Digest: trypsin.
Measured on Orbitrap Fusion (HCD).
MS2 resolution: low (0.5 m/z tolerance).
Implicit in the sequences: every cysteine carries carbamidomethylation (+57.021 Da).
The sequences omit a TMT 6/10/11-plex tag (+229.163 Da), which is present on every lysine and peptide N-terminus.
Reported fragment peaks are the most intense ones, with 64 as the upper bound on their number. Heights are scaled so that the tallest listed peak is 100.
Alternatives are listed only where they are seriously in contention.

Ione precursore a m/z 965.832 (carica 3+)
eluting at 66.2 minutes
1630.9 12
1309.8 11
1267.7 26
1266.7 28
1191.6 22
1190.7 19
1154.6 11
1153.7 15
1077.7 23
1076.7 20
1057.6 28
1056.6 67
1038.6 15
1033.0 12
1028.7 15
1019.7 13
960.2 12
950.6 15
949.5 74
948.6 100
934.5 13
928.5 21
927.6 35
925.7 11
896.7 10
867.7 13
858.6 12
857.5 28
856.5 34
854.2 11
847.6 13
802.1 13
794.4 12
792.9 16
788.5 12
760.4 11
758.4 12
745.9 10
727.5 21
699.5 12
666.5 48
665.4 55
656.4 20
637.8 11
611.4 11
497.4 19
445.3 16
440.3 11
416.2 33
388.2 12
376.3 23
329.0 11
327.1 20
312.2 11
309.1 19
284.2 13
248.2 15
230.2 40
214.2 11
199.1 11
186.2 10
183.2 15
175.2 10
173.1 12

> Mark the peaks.
y1 (175.2), b2 (388.2), b3 (445.3), y5 (497.4), b6 (656.4), y7 (665.4), a7 (699.5), b7 (727.5), y8 (794.4), b8 (856.5), b9 (927.6), b9 13C (928.5), y10 (948.6), y10 13C (949.5), precursor-H2O+++ (960.2), y11 (1019.7), b10-H2O (1038.6), b10 (1056.6), b10 13C (1057.6), y12 (1076.7), b11 (1153.7), b11 13C (1154.6), y13 (1190.7), b12 (1266.7), b12 13C (1267.7)

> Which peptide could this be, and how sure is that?
SAGPGGAEAEPLPTQLNGAPGEPAPAGPR
Certainty: 99%